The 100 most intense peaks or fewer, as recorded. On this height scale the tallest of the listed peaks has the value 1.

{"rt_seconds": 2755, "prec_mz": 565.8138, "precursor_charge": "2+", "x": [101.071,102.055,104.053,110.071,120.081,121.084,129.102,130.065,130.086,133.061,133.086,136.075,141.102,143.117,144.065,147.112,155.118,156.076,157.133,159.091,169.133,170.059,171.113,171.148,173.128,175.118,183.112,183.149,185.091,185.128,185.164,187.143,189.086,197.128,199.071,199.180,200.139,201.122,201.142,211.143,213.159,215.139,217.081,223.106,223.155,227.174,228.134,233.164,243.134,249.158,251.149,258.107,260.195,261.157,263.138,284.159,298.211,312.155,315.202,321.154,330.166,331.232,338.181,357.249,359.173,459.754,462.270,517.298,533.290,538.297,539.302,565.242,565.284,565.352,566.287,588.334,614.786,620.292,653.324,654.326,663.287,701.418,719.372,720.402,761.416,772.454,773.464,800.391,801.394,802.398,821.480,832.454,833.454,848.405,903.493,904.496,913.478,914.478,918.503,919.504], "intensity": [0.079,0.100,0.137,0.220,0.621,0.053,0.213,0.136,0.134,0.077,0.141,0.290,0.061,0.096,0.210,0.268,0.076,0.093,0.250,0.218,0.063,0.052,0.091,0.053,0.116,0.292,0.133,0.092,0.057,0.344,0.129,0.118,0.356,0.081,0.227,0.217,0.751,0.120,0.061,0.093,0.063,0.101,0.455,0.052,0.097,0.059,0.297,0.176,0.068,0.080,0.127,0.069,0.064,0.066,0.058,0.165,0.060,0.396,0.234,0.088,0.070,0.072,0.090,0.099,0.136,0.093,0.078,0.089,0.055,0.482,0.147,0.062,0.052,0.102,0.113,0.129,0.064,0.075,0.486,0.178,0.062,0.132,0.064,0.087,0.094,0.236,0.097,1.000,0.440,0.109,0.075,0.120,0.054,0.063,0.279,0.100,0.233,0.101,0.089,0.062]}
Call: NLMAIAGEALK, probability 99%
Modified residues: none
Monoisotopic mass: 1129.6165 Da
Mass error: -3.1 ppm
Matched intensity: 31%
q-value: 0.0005
Neutral mass: 1129.613 Da
Order not fixed by the main ion series: N1-L2, G7-E8
Assignments: 800.391 b8; 200.139 a2; 801.394 b8 13C; 228.134 b2; 903.493 y9; 147.112 y1; 772.454 y8; 129.102 y1-H2O; 104.053 Imm-M; 359.173 b3; 130.086 y1-NH3; 701.418 y7; 588.334 y6; 802.398 b8 13C2; 904.496 y9 13C; 102.055 Imm-E; 773.464 y8 13C; 517.298 y5; 331.232 y3; 258.107 int AGE; 260.195 y2; 201.142 a2 13C

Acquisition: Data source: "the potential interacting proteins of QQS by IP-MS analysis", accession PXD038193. The sample comes from Arabidopsis thaliana. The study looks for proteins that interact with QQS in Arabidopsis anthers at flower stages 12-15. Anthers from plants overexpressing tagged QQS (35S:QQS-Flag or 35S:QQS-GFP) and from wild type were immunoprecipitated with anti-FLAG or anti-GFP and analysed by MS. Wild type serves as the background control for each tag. The sample: material: anthers; time: flower stage 12-15; genotype: QQS overexpression (35S:QQS-Flag); extract: anti-FLAG immunoprecipitation. Proteins were digested with trypsin. Instrument and fragmentation method: LTQ, HCD.